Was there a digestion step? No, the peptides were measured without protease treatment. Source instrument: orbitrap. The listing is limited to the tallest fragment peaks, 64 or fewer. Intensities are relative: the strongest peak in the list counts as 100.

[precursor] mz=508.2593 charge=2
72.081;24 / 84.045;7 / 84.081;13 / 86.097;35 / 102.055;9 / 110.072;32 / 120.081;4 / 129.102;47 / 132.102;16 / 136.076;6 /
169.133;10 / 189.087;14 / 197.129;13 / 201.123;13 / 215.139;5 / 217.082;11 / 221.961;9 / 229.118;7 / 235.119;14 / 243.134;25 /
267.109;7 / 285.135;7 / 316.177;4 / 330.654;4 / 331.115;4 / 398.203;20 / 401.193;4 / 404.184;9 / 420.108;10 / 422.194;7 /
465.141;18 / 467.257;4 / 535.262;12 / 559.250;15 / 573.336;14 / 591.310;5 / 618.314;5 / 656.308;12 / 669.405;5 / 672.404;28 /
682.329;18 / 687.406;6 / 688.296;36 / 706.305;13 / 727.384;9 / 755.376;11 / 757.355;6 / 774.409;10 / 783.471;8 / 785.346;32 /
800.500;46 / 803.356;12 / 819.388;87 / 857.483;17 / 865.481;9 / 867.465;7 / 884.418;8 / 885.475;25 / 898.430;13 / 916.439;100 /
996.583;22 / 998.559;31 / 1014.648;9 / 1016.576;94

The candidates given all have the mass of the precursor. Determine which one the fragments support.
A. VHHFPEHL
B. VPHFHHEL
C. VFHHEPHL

(B)
Matched b and y ions by option: 5 for A, 10 for B and 3 for C.

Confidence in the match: 99%
Ion assignments:
72.081: imm V
84.045: imm E-H2O
86.097: imm L/I
102.055: imm E
110.072: imm H
120.081: imm F
132.102: y1
169.133: a2
197.129: b2
243.134: y2-H2O
316.177: b3-H2O
398.203: y3
401.193: y6-H2O(2+)
422.194: int. HFH
535.262: y4
559.250: int. HFHH
618.314: b5
656.308: int. PHFHH
682.329: y5
755.376: b6
785.346: int. PHFHHE
819.388: y6
884.418: b7
898.430: y7-H2O
916.439: y7
Likely co-fragmented peptide: SEKVDRAVL (2+), giving b2 217.082, y5 573.336, y6 672.404, y7 800.500, b8 885.475